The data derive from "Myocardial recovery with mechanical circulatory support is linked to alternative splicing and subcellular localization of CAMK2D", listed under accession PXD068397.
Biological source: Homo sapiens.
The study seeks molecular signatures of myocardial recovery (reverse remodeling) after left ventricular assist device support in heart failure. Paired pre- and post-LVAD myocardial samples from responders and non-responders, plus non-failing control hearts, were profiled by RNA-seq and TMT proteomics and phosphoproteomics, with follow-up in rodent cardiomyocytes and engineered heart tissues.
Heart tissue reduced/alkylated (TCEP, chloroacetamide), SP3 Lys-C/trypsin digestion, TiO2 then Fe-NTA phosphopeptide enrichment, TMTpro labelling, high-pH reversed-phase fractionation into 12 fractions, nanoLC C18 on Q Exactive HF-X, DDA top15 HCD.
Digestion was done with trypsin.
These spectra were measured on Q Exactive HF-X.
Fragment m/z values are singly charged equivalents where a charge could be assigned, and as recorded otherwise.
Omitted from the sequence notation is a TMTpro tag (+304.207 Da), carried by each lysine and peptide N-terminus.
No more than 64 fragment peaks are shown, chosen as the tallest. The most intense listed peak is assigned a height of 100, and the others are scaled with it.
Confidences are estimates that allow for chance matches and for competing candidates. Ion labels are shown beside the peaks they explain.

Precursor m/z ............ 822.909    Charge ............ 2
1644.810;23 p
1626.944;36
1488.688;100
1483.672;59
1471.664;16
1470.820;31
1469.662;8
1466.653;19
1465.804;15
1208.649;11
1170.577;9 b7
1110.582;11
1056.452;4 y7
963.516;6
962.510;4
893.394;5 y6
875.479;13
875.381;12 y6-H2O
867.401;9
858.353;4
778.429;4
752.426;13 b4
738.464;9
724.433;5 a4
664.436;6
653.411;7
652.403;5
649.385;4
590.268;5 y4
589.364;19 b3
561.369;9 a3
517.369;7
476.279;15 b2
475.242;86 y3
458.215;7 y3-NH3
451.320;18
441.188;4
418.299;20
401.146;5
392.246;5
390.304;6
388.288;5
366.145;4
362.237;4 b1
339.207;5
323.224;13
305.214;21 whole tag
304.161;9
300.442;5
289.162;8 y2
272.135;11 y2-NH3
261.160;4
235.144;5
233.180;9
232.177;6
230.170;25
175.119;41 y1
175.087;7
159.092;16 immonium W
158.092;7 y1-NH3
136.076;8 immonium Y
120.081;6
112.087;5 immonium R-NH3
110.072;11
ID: GNLYW[+15.9949]TDWNR, leaning, 75%